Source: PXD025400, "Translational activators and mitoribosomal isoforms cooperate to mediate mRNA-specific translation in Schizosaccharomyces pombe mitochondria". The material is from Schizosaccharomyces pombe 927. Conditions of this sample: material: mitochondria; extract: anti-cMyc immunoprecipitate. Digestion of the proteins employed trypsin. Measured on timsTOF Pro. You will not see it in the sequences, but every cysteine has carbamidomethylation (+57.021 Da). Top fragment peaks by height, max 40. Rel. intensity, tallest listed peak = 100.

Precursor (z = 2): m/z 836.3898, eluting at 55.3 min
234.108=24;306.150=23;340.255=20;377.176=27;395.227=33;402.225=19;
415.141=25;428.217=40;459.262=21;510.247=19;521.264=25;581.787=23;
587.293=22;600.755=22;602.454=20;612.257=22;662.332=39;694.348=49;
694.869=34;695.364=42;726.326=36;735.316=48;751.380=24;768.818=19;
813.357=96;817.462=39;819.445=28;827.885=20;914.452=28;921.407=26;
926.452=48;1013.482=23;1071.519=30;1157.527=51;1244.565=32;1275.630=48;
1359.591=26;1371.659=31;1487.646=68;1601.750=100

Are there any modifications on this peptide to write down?
Negative.

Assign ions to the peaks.
395.227 y3 | 428.217 b4 | 510.247 y4 | 726.326 y6 | 735.316 y14-H2O++ | 813.357 y7 | 827.885 precursor-NH3++ | 926.452 y8 | 1013.482 y9 | 1157.527 y11 | 1244.565 y12 | 1359.591 y13 | 1487.646 y14

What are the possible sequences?
ALQDSSGSLSESDTFK
Match probability: 99%

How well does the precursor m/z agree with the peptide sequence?
Calculated m/z 836.3890 implies an error of +0.9 ppm.

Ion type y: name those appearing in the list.
y3, y4, y6, y7, y8, y9, y11, y12, y13 and y14.

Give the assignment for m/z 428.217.
mz=428.217; ion=b4; description=the first 4 residues (ALQD), charge 1+